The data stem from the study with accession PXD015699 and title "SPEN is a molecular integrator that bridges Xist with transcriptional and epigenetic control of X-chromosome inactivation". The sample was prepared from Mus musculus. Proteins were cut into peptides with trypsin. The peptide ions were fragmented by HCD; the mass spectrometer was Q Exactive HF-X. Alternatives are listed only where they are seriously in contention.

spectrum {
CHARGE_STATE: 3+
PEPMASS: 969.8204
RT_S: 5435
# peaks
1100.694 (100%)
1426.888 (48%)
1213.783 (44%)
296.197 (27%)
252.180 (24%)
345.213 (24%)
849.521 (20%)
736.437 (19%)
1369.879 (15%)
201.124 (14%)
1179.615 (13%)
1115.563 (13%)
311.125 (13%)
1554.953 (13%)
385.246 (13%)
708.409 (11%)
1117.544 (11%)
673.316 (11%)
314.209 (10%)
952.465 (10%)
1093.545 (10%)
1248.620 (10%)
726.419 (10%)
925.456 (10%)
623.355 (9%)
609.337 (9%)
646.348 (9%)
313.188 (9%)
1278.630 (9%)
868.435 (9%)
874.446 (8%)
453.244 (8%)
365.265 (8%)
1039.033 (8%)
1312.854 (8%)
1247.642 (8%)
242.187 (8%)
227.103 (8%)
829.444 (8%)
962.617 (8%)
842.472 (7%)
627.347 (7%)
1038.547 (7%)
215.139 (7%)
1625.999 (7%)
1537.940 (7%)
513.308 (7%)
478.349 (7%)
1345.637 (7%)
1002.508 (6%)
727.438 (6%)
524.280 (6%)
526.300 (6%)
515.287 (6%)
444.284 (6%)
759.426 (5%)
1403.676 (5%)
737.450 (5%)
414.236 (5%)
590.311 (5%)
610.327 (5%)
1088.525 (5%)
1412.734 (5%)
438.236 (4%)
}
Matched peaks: 311.125 (y2); 515.287 (b5); 727.438 (b7); 842.472 (b8); 925.456 (y14^2); 1093.545 (y8); 1115.563 (b11); 1278.630 (b12); 1403.676 (y10)
Peptide call: ASIKDVLDSEGYLLFYHKQFLEYE
Probability correct: 90%
Bonds covered: 9 of 23 | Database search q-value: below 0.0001 | Residues whose order the peaks leave open: A1-D5, V6-L7, S9-E10, F15-Y16, H17-E22, Y23-E24